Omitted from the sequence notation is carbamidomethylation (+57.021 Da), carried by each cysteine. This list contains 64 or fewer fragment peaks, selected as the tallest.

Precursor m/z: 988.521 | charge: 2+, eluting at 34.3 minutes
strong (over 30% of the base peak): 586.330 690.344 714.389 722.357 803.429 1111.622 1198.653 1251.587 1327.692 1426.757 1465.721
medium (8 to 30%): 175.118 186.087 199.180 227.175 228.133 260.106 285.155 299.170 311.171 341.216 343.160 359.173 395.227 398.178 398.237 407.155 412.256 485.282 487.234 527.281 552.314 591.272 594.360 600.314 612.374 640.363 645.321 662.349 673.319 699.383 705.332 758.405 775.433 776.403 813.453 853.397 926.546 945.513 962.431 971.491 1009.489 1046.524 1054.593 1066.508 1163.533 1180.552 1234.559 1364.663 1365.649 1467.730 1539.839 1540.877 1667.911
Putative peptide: LLGQVTIANGGVMPNIHQN
Probability correct: 0.50
Not ruled out: ILGQVTIANGGVMPNIHQN (prob. 0.50)
Labelled peaks (best match): 199.180 (a2) | 227.175 (b2) | 285.155 (GQV internal) | 299.170 (LGQ internal) | 395.227 (b4-NH3) | 398.178 (y3) | 398.237 (LGQV internal) | 412.256 (b4) | 594.360 (b6-H2O) | 612.374 (b6) | 705.332 (y6-NH3) | 722.357 (y6) | 853.397 (y7) | 1009.489 (y9) | 1066.508 (y10) | 1163.533 (y11-NH3) | 1180.552 (y11) | 1234.559 (y12-NH3) | 1251.587 (y12) | 1364.663 (y13) | 1465.721 (y14)

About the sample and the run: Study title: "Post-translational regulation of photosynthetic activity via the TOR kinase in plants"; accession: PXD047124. Derived from Nicotiana benthamiana. Sample conditions: material: leaf; treatment: AZD-8055 (TOR inhibitor); dose: 10 µM. The protease here was trypsin. The measurements used Q Exactive as the mass spectrometer and HCD for fragmentation.